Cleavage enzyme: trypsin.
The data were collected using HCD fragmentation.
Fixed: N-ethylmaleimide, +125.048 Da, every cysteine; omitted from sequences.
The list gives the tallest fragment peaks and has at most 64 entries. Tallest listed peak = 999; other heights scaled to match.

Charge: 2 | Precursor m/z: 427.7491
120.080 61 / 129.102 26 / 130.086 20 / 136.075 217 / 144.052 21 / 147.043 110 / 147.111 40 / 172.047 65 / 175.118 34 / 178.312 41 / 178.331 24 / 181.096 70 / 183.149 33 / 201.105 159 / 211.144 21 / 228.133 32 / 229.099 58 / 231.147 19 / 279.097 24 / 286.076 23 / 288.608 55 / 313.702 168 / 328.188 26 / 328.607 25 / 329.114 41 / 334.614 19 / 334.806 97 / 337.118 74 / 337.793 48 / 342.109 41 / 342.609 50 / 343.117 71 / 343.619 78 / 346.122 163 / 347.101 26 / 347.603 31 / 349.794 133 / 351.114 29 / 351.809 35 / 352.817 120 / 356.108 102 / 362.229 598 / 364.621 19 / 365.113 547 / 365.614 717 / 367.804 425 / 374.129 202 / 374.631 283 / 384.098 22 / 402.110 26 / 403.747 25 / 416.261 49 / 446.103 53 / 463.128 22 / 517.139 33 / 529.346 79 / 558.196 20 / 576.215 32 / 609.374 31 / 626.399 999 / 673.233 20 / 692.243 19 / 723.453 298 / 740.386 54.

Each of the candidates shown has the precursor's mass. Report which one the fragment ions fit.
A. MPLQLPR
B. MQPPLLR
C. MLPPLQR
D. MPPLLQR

Choice D (MPPLLQR).

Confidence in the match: confident, 98%
What each peak is: 175.118 = y1+, 201.105 = a2+, 229.099 = b2+, 313.702 = y5++, 362.229 = y6++, 416.261 = y3+, 529.346 = y4+, 609.374 = y5-NH3+, 626.399 = y5+, 723.453 = y6+